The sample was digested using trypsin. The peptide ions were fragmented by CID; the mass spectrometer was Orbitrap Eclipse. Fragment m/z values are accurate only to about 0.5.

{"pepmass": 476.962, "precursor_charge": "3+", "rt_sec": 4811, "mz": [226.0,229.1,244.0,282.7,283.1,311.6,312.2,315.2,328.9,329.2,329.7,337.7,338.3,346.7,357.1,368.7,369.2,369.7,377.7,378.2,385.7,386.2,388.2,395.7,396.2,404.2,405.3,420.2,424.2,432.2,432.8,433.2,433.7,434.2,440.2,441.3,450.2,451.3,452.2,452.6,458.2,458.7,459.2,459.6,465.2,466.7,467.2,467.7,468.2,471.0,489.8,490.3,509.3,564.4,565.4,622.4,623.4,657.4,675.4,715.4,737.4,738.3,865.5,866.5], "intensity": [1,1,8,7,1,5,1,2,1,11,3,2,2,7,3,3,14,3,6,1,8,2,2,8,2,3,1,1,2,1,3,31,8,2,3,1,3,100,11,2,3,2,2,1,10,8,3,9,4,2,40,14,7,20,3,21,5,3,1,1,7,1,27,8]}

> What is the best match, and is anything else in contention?
1. (tmtpro)-GFLDQLK(tmtpro): 98%

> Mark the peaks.
ion	m/z
y1	451.3
b6++	489.8
b5++	433.2
b5	865.5
b3	622.4
y2	564.4
b4++	369.2
y1 M+1	452.2
b5 M+1	866.5
b2	509.3
y3++	346.7
y2++	282.7
b4	737.4
b3 M+1	623.4
y2 M+1	565.4
y4++	404.2
b4 M+1	738.3

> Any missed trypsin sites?
None were missed.